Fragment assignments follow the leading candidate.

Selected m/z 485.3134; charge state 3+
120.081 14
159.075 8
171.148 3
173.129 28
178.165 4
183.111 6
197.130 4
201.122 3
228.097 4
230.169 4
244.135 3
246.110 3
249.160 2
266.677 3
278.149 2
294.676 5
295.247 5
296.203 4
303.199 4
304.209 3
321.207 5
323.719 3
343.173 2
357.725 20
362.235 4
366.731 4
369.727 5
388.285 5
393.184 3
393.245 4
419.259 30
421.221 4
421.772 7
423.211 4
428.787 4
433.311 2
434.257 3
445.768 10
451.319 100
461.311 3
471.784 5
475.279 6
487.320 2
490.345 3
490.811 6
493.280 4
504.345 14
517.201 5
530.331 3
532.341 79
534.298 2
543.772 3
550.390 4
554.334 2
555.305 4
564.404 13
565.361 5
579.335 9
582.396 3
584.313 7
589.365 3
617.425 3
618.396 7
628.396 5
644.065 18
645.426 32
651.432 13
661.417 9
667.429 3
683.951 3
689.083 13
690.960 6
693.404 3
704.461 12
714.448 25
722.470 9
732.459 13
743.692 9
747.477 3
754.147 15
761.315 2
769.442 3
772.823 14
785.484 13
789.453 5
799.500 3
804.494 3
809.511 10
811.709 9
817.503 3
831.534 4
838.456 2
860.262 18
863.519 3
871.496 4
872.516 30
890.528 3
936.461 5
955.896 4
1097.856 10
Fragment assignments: y1 451.319, b3 532.341, b4 645.426, b7-H2O 872.516, b2 419.259, IS-CO internal 173.129, b5-H2O 714.448, a3 504.345, b5 732.459, y2 564.404, b6-H2O 785.484, y3 651.432, y4-H2O 704.461, y5 809.511, y4 722.470, SA internal 159.075, IS-H2O internal 183.111, SAS-H2O internal 228.097, b1 362.235, IS internal 201.122, b7 890.528, SAS internal 246.110, y1-H2O 433.311
Match: (+304.21)-GGLISASIK(+304.21) (secure, 99%)
Modified residues: a TMTpro tag on the N-terminus and a TMTpro tag on K9 | Precursor mass error: +1.6 ppm | Bond coverage: 8 of 8 | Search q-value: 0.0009 | Protein match: Calpain-5 (CAPN5, O15484) | Species: Homo sapiens | Neutral mass: 1452.918 Da | Order taken from the database: none

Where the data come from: Taxonomy: Homo sapiens. Sample details: run type: fraction series; material: spinal cord tissue; extract: high-pH reversed-phase peptide fraction; fraction: 25. Digestion protease: trypsin. Run on Orbitrap Astral, fragmented with HCD.